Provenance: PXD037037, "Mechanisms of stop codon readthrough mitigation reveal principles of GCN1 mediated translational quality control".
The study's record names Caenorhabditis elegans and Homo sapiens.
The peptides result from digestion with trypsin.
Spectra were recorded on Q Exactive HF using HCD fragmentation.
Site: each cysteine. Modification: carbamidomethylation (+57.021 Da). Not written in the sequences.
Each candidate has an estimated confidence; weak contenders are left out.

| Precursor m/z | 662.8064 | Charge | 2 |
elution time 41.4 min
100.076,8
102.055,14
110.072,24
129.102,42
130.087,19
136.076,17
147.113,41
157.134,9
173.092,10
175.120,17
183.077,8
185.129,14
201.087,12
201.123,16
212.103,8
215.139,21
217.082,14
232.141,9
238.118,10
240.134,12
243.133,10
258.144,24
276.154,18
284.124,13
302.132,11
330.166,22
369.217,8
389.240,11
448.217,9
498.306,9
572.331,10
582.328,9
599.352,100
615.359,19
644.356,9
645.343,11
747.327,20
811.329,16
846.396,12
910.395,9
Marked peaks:
747.327  y7-CH4SO+
175.120  y1+
811.329  y7+
102.055  a1+
284.124  b3-H2O+
846.396  y8-CH4SO+
201.087  b2+
302.132  b3+
173.092  a2+
910.395  y8+
232.141  y2+
448.217  y4+
183.077  b2-H2O+
Best hit: EATLVTM(ox)DSEGR (confidence 0.99)
Monoisotopic mass: 1323.5976 Da
Share of listed intensity explained: 24%
Bonds covered: 7 of 11
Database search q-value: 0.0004
Neutral mass: 1323.598 Da
Order not fixed by the main ion series: E1-A2, T6-D8, S9-E10